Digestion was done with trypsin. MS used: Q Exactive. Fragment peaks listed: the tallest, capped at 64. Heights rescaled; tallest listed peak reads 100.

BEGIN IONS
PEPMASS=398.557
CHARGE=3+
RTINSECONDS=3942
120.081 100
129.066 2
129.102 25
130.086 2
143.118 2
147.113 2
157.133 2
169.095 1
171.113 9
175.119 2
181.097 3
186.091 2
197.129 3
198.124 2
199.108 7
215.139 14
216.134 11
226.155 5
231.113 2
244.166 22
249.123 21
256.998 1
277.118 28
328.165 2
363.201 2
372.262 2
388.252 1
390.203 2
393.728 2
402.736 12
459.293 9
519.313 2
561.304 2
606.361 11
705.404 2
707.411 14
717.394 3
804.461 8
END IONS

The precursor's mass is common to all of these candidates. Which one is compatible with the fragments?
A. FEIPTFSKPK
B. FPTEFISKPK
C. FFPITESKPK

Best fit: A
Match counts for b and y ions: 10 for A, 4 for B and 4 for C.

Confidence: 99%
Fragment annotation: 147.113: y1 +K | 244.166: y2 +P | 372.262: y3 +K | 459.293: y4 +S | 606.361: y5 +F | 707.411: y6 +T | 804.461: y7 +P | 402.736: y7^2+ | 277.118: b2 +FE | 390.203: b3 +I | 129.102: y1-H2O | 130.086: y1-NH3 | 226.155: y2-H2O | 393.728: y7-H2O^2+ | 249.123: a2 | 171.113: internal PT-CO | 181.097: internal PT-H2O | 198.124: internal SK-H2O | 199.108: internal PT | 216.134: internal SK | 363.201: internal FSK | 561.304: internal PTFSK | 120.081: immonium F